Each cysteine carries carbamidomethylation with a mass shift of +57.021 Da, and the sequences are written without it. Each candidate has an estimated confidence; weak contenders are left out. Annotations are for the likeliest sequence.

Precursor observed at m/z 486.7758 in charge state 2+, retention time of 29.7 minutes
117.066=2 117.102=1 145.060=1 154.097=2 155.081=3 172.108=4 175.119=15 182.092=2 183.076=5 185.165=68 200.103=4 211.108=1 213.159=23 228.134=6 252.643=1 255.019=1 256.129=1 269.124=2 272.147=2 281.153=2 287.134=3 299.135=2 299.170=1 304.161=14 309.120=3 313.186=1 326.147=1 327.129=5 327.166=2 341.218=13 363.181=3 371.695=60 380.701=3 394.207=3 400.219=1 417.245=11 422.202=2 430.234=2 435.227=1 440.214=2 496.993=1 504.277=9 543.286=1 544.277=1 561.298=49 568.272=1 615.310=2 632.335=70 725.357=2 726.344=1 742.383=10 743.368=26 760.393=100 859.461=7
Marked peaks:
117.066  internal-GS-CO
145.060  internal-GS
172.108  internal-QA-CO
175.119  y1
185.165  a2
200.103  internal-QA
213.159  b2
228.134  internal-VQ
252.643  y4^2
272.147  y5-H2O^2
281.153  y5^2
287.134  y2-NH3
299.170  internal-VQA
304.161  y2
341.218  b3
371.695  y7-H2O^2
380.701  y7^2
400.219  y3-NH3
417.245  y3
430.234  y8^2
504.277  y4
543.286  y5-H2O
544.277  y5-NH3
561.298  y5
615.310  y6-NH3
632.335  y6
742.383  y7-H2O
743.368  y7-NH3
760.393  y7
859.461  y8
Peptide: LVQAGSIER (99%)
Elemental formula: C41H73N13O14; Monoisotopic mass: 971.5400 Da; Error: -3.0 ppm; Source protein: Tigger transposable element-derived protein 5 (TIGD5, Q53EQ6); Neutral mass: 971.537 Da

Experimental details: Species sampled: Homo sapiens. Note that fragmentation was by HCD.